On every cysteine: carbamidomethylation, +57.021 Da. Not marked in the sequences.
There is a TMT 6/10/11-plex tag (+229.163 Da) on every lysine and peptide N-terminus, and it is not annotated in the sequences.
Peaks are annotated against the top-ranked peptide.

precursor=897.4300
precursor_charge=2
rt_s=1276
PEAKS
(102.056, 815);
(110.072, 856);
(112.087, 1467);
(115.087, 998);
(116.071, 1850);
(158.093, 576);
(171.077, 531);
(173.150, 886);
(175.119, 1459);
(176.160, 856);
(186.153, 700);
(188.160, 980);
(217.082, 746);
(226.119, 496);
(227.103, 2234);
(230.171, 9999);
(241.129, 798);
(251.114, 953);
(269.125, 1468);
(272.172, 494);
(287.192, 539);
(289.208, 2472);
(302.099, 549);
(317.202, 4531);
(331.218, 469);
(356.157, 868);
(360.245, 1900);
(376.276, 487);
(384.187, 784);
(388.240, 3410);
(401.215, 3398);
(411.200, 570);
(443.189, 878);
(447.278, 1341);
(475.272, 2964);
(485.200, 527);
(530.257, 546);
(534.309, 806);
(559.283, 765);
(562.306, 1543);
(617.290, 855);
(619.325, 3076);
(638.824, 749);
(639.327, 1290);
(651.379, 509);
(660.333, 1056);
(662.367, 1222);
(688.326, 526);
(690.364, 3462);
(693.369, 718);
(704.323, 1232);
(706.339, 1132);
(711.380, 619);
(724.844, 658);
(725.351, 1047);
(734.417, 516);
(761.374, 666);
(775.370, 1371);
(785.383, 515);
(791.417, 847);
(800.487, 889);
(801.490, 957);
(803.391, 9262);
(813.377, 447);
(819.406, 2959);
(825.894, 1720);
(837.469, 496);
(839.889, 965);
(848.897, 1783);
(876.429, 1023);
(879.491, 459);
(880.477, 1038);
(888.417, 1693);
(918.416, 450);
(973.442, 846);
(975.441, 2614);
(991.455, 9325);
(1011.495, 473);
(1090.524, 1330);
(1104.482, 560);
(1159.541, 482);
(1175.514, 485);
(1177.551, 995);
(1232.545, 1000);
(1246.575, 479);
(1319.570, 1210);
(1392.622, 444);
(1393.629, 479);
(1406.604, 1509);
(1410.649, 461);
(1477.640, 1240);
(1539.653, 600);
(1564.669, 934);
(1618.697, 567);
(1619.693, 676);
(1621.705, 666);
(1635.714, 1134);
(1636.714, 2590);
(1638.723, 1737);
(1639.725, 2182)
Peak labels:
116.071 y1
401.215 y3
530.257 y4
617.290 y5
704.323 y6
803.391 y7
918.416 y8
975.441 y9
1104.482 y10
1175.514 y11
1232.545 y12
1319.570 y13
1406.604 y14
1477.640 y15
317.202 b1
388.240 b2
475.272 b3
562.306 b4
619.325 b5
690.364 b6
819.406 b7
876.429 b8
991.455 b9
1090.524 b10
1177.551 b11
1393.629 b13
775.370 b14++
839.889 b15++
227.103 y2-H2O
384.187 y3-NH3
785.383 y7-H2O
973.442 b9-H2O
1159.541 b11-H2O
1246.575 b12-H2O
289.208 a1
360.245 a2
447.278 a3
534.309 a4
662.367 a6
888.417 precursor-H2O++
217.082 internal SE
302.099 internal EGD
102.056 imm. E
112.087 imm. R-NH3
230.171 cleaved tag
Interpretation: SASSGAEGDVSSEREP
Probability: 0.90
Mass error: +9.8 ppm
Explained intensity: 66%
Bond coverage: 15 of 15
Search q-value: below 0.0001
From protein: D-aminoacyl-tRNA deacylase 1 (Dtd1, Q9DD18)
Position in protein: 194-209
Order taken from the database: none

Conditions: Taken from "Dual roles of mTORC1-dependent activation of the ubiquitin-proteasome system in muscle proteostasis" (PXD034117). Species sampled: Mus musculus. Experimental condition: material: skeletal muscle. Digestion was done with trypsin. Measured on Q Exactive HF.